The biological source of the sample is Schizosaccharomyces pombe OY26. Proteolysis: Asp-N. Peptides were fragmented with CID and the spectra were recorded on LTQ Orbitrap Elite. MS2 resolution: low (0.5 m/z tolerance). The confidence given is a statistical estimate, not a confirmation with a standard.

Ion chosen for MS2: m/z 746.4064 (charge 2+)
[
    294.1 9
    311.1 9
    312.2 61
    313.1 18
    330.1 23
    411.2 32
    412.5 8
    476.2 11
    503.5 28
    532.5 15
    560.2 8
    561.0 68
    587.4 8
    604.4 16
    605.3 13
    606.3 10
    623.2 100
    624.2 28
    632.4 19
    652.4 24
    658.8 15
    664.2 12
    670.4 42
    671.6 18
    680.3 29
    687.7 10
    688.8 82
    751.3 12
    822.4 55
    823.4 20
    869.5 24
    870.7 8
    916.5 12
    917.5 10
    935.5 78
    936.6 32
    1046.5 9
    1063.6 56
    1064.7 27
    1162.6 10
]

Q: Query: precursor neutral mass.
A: 1490.798 Da, which is the difference m/z − 1.00728 multiplied by 2.

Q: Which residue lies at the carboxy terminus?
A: Glutamate, written E.

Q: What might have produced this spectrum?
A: DLTVKLAKPTNYE (0.99)

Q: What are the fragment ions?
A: y2-NH3+ 294.1, y2+ 311.1, b3-H2O+ 312.2, b3+ 330.1, b4-H2O+ 411.2, y9++ 532.5, y5+ 623.2, y5+ isotope 624.2, y11++ 632.4, b6-H2O+ 652.4, b6+ 670.4, b6+ isotope 671.6, y12++ 688.8, y6+ 751.3, y7+ 822.4, y7+ isotope 823.4, b8+ 869.5, y8+ 935.5, y8+ isotope 936.6, y9+ 1063.6, y9+ isotope 1064.7, y10+ 1162.6

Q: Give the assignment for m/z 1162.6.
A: m/z 1162.6 is assigned as y10+, that is, the last 10 residues (VKLAKPTNYE), charge 1+.

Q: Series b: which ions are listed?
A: b3, b6 and b8.